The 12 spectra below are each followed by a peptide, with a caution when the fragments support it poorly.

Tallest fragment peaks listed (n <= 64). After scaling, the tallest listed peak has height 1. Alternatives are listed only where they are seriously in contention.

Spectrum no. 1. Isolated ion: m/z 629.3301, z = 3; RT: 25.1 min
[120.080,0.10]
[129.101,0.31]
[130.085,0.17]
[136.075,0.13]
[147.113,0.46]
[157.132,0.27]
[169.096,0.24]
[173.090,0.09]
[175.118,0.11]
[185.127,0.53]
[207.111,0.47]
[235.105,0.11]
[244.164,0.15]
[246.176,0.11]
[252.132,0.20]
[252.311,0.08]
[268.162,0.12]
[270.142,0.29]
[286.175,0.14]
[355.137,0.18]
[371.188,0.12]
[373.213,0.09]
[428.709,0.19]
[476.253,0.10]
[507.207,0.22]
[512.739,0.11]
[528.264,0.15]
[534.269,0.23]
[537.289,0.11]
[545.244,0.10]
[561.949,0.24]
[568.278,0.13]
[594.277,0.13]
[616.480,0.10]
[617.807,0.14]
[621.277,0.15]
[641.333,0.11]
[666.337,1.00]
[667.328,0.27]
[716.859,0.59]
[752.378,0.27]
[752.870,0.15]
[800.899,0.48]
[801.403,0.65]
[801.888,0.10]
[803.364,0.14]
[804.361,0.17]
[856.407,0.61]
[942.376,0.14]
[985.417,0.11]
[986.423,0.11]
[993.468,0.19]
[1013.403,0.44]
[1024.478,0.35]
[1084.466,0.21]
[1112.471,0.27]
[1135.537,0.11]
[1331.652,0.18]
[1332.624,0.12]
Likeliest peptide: IATPATPVAAHPQEETPR
Chance of being right: 99%
Modified residues: none; Elemental formula: C82H132N24O27; Precursor mass error: -0.5 ppm; Matched intensity: 51%; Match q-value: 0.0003
Peak assignments: y1 175.12, y3 373.21, y7 856.41, y7^2+ 428.71, y8 993.47, y10 1135.54, y10^2+ 568.28, y11^2+ 617.81, y12 1331.65, y12^2+ 666.34, y13^2+ 716.86, y14^2+ 752.38, y15^2+ 800.90, y15^3+ 534.27, b2 185.13, b3 286.18, b3-H2O 268.16, b6-H2O 537.29, a2 157.13, internal ATP-H2O 252.13, internal ATP 270.14, internal TPAT 371.19, y15^2+ isotope 801.40

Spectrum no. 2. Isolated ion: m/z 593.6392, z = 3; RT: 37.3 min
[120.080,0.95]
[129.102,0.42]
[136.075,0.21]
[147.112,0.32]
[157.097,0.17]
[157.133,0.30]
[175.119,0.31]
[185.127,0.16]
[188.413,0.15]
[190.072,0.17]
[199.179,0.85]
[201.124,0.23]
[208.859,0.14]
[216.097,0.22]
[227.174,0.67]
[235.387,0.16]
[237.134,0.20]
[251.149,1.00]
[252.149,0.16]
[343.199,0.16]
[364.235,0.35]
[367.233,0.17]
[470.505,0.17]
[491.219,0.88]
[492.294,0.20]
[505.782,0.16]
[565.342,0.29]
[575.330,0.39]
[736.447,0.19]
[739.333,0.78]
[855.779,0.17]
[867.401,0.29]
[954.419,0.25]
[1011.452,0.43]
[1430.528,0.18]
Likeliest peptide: LLASVGVQGSQFTGSGDR
Chance of being right: 90%
Modified residues: none; Elemental formula: C75H123N23O27; Precursor mass error: -0.1 ppm; Matched intensity: 58%; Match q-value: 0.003
Peak assignments: y1 175.12, y5 491.22, y7 739.33, y8 867.40, y9 954.42, y10 1011.45, b2 227.17, b4-H2O 367.23, a2 199.18, internal VG-CO 129.10, internal VG 157.10, internal LA-CO 157.13, internal LA 185.13, internal SQ 216.10, immonium F 120.08

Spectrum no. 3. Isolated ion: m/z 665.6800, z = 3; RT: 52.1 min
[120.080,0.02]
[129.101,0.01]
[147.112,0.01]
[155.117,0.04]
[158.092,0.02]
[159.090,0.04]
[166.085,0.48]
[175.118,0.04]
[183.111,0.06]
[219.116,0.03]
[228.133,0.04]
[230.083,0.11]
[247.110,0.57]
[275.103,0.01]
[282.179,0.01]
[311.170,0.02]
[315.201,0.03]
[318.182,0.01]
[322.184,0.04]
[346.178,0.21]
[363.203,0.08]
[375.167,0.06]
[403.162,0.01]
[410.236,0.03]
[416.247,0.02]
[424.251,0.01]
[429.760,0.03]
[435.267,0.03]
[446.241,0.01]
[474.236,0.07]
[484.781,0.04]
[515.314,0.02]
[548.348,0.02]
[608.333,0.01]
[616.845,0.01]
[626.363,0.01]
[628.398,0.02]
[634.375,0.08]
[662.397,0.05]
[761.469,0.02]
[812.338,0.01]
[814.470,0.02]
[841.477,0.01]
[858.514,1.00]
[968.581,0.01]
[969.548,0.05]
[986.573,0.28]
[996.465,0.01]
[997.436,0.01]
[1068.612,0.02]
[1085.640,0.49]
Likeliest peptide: NAPPGQESTDLAWLVTPAK
Chance of being right: 90%
Modified residues: none; Elemental formula: C89H139N23O29; Precursor mass error: +3.6 ppm; Matched intensity: 4%; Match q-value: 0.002
Peak assignments: y1 147.11, y3 315.20, y4 416.25, y5 515.31, y6 628.40, y7 814.47, y1-H2O 129.10, a2 158.09, immonium W 159.09

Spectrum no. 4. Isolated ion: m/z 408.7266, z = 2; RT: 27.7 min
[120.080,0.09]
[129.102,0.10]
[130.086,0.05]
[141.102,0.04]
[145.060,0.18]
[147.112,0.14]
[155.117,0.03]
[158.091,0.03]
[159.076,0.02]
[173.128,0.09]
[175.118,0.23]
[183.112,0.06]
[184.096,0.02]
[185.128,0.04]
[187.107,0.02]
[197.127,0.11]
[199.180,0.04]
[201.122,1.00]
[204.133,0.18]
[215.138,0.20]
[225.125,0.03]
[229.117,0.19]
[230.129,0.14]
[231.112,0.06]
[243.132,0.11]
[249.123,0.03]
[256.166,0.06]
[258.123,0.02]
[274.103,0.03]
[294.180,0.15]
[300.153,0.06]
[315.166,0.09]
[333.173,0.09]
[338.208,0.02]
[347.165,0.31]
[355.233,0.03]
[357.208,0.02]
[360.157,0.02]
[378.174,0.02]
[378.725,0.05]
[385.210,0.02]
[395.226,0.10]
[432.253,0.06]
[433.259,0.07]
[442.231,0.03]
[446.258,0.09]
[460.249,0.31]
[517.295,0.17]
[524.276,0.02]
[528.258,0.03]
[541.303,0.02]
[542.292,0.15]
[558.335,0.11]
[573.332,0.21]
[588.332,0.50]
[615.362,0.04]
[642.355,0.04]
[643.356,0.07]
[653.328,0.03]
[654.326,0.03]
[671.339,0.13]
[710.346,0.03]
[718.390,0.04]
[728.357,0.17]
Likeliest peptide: DLAALEGK
Chance of being right: 99%
Modified residues: none; Elemental formula: C35H61N9O13; Precursor mass error: -0.3 ppm; Matched intensity: 41%; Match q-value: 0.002
Peak assignments: y1 147.11, y2 204.13, y3 333.17, y4 446.26, y5 517.30, y6 588.33, b2 229.12, b3 300.15, y1-H2O 129.10, y1-NH3 130.09, y2-NH3 187.11, y3-H2O 315.17, a2 201.12, internal LAA 256.17

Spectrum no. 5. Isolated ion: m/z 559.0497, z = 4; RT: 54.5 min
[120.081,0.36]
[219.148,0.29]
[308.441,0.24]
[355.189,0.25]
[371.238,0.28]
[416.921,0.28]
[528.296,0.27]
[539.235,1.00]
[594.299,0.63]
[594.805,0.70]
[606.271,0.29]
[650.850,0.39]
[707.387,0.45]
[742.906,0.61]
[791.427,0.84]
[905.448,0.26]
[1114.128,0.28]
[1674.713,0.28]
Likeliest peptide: C[Carbamidomethyl]HAAVIPALLESLDRTDVPR
Chance of being right: 90%
Modified residues: carbamidomethylation on C1; Elemental formula: C96H161N29O30S; Precursor mass error: +0.5 ppm; Matched intensity: 64%; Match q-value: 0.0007
Peak assignments: y3 371.24, y10^2+ 594.30, y11^2+ 650.85, y12^2+ 707.39, y13^2+ 742.91, y14^2+ 791.43, b5 539.24, y10^2+ isotope 594.81

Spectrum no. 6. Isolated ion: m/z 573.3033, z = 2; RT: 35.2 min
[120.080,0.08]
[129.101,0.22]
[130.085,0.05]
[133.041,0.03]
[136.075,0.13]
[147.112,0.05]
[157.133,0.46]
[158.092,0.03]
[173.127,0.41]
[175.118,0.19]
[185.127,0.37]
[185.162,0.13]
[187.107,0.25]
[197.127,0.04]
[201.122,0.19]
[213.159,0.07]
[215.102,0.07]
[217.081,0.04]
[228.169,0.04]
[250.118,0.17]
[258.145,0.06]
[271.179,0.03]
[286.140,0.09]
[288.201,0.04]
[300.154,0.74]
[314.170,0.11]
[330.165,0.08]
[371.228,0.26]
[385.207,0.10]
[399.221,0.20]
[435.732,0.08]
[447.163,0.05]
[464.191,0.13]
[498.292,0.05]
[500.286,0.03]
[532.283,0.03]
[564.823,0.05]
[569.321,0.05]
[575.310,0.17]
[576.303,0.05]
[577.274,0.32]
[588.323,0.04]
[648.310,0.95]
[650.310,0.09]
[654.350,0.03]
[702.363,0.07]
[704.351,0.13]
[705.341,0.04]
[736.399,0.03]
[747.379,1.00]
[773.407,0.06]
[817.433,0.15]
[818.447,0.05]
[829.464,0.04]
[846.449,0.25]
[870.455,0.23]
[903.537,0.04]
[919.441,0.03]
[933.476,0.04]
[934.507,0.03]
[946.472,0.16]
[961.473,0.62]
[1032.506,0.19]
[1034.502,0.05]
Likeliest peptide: LADVVALC[Carbamidomethyl]ER
Chance of being right: 99%
Modified residues: carbamidomethylation on C8; Elemental formula: C48H84N14O16S; Precursor mass error: +0.9 ppm; Matched intensity: 65%; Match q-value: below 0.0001
Peak assignments: y1 175.12, y3 464.19, y4 577.27, y5 648.31, y6 747.38, y7 846.45, y8 961.47, y9 1032.51, b2 185.13, b3 300.15, b4 399.22, b5 498.29, b6 569.32, y1-NH3 158.09, y3-NH3 447.16, a2 157.13, a4 371.23, internal DV-CO 187.11, internal DV 215.10, internal ADV 286.14, internal DVV 314.17, internal ADVV 385.21, immonium C(cam) 133.04

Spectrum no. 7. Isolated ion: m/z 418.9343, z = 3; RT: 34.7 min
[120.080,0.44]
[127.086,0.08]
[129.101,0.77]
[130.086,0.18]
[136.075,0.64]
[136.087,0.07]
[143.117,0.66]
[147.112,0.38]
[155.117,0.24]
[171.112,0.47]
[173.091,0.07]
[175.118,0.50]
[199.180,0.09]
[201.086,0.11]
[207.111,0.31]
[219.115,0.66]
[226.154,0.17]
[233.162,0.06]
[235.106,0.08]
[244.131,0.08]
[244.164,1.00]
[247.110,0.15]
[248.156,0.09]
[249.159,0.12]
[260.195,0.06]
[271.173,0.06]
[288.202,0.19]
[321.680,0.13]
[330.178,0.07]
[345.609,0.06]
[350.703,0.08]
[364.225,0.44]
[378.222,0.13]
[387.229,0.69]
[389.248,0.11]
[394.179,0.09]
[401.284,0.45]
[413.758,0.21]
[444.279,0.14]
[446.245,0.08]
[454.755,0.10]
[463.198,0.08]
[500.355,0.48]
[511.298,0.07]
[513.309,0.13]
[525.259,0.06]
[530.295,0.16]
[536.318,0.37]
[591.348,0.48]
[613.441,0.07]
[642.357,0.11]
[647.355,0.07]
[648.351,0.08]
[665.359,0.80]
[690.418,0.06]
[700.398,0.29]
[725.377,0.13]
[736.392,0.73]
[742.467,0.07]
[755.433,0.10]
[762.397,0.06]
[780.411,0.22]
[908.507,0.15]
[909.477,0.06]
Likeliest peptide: RLKDELVLLR
Chance of being right: 99%
Modified residues: none; Elemental formula: C56H103N17O15; Precursor mass error: -0.7 ppm; Matched intensity: 16%; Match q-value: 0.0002
Peak assignments: y1 175.12, y2 288.20, y3 401.28, y4 500.36, y5 613.44, b4 513.31, b5 642.36, b5^2+ 321.68, b6 755.43, b6^2+ 378.22, y2-NH3 271.17, b2-NH3^2+ 127.09, b4-H2O^2+ 248.16

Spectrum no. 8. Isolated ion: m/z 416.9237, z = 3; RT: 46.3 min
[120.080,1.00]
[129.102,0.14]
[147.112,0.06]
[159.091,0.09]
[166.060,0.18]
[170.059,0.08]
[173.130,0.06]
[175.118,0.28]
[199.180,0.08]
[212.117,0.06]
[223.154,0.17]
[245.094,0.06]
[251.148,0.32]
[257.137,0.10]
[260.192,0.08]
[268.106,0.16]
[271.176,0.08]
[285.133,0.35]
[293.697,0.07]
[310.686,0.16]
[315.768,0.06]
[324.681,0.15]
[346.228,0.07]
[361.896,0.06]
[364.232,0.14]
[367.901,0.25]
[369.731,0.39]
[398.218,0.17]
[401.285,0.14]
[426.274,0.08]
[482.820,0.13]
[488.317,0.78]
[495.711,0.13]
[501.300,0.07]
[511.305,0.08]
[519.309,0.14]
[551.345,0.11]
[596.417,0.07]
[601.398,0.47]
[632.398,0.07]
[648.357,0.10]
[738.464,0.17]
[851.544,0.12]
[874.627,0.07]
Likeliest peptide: FHLLHLSLLR
Chance of being right: 99%
Modified residues: none; Elemental formula: C60H97N17O12; Precursor mass error: -0.8 ppm; Matched intensity: 73%; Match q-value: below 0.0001
Peak assignments: y1 175.12, y3 401.29, y4 488.32, y5 601.40, y6 738.46, y6^2+ 369.73, y7 851.54, y7^2+ 426.27, y8^2+ 482.82, y9^2+ 551.35, y9^3+ 367.90, b2 285.13, b3 398.22, b4 511.31, b5 648.36, b5^2+ 324.68, y2-NH3 271.18, a2 257.14, internal HL-CO 223.15, internal HL 251.15, internal HLL 364.23, immonium F 120.08

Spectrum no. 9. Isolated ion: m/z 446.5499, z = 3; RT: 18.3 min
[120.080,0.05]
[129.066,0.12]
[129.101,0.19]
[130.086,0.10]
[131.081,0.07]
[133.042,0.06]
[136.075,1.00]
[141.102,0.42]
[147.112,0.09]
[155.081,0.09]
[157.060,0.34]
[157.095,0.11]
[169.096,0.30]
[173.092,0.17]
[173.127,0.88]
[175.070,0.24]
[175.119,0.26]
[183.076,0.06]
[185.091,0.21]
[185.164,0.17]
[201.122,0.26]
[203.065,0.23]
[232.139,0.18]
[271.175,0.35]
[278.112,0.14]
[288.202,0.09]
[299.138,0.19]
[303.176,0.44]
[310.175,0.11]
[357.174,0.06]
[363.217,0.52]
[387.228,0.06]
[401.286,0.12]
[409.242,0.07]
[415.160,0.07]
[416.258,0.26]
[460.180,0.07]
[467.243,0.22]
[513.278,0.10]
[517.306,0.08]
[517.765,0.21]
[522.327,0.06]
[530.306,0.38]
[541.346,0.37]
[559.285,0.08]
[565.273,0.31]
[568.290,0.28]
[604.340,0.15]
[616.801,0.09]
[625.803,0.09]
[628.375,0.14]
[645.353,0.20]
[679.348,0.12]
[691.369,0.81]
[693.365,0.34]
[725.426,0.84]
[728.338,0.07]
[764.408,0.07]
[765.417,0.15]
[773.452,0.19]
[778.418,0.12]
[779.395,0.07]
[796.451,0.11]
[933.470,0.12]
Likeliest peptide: SDTTC[Carbamidomethyl]KDELLR
Chance of being right: 99%
Modified residues: carbamidomethylation on C5; Elemental formula: C53H92N16O22S; Precursor mass error: -1.1 ppm; Matched intensity: 21%; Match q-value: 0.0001
Peak assignments: y1 175.12, y2 288.20, y3 401.29, y5 645.35, y6 773.45, y6^2+ 387.23, y7 933.47, y7^2+ 467.24, y8^2+ 517.77, y9^2+ 568.29, y10^2+ 625.80, b2 203.07, y2-NH3 271.18, y9-H2O^2+ 559.29, y10-H2O^2+ 616.80, a2 175.07, immonium C(cam) 133.04

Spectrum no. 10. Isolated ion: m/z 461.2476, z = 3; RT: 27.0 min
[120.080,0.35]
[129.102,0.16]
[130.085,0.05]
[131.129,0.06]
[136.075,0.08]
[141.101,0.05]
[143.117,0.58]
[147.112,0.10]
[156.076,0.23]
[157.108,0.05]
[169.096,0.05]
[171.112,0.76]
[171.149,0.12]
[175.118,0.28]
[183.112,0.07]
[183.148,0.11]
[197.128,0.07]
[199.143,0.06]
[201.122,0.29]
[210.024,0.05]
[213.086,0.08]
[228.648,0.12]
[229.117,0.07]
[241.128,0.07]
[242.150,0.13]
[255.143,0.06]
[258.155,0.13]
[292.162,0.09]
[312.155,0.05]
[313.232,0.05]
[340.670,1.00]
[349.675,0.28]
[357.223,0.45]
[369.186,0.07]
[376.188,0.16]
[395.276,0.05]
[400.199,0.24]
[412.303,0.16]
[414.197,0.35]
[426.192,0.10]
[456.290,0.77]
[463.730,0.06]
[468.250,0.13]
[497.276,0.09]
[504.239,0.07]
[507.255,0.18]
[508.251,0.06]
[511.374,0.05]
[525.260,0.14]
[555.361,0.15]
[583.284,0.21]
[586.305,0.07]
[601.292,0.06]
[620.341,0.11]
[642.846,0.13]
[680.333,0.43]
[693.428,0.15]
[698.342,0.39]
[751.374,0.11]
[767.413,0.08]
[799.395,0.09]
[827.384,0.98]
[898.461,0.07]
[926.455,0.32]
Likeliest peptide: no confident match

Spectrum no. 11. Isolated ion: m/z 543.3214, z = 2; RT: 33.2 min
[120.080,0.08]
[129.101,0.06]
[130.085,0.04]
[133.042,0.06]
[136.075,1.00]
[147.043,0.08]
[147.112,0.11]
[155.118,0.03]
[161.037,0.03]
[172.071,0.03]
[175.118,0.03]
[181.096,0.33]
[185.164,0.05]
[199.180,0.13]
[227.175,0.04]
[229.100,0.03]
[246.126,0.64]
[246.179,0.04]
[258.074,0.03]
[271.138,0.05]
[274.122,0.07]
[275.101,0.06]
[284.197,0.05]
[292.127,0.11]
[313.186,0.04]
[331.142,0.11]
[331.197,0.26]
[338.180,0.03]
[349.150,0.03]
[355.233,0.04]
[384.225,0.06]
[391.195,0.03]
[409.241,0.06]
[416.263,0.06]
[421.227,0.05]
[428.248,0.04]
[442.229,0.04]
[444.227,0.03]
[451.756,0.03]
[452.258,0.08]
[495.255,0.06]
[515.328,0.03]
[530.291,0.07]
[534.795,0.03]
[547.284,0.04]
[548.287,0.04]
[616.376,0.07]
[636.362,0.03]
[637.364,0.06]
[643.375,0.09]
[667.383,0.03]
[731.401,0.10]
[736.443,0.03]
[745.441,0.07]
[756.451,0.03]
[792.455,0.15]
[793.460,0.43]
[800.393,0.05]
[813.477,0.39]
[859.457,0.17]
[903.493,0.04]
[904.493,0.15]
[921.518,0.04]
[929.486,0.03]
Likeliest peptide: LLQDTVGAIR
Chance of being right: 90%
Modified residues: none; Elemental formula: C47H84N14O15; Precursor mass error: +3.9 ppm; Matched intensity: 11%; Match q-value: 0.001
Peak assignments: y1 175.12, y4 416.26, y5 515.33, y6 616.38, y7 731.40, y8 859.46, b2 227.18, b3 355.23, y8-H2O^2+ 421.23, a2 199.18

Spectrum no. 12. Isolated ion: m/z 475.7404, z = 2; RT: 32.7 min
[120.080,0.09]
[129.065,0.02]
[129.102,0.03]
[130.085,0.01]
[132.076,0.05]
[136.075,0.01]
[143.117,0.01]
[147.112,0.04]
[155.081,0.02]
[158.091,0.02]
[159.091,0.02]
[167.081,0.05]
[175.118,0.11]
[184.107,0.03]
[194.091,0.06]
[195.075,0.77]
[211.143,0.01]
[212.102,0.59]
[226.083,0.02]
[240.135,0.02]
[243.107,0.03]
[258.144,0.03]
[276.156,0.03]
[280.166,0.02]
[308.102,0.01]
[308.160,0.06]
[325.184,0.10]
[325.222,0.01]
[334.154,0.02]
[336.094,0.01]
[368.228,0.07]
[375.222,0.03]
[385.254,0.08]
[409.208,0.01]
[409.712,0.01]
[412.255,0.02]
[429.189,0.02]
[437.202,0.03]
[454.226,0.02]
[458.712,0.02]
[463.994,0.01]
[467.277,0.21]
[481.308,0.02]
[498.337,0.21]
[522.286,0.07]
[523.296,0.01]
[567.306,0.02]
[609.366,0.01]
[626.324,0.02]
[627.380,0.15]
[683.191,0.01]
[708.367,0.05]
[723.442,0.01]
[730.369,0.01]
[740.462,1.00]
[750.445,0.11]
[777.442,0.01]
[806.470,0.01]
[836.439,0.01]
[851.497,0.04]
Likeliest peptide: NQWFVEK
Chance of being right: 90%
Modified residues: none; Elemental formula: C45H63N11O12; Precursor mass error: +0.5 ppm; Matched intensity: 11%; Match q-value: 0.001
Peak assignments: y1 147.11, y2 276.16, y3 375.22, y4 522.29, y5 708.37, y6 836.44, b2 243.11, b3 429.19, y1-H2O 129.10, y1-NH3 130.09, y2-H2O 258.14, y6-H2O^2+ 409.71, b2-NH3 226.08, immonium F 120.08, immonium W 159.09

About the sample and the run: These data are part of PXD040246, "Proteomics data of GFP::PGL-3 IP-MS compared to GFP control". Sample source (organism): Caenorhabditis elegans. Sample details: material: embryos; treatment: heat stress (26 °C); extract: GFP-Trap immunoprecipitation. The proteins were cleaved with trypsin. MS instrument: Orbitrap Exploris 480 | fragmentation: HCD.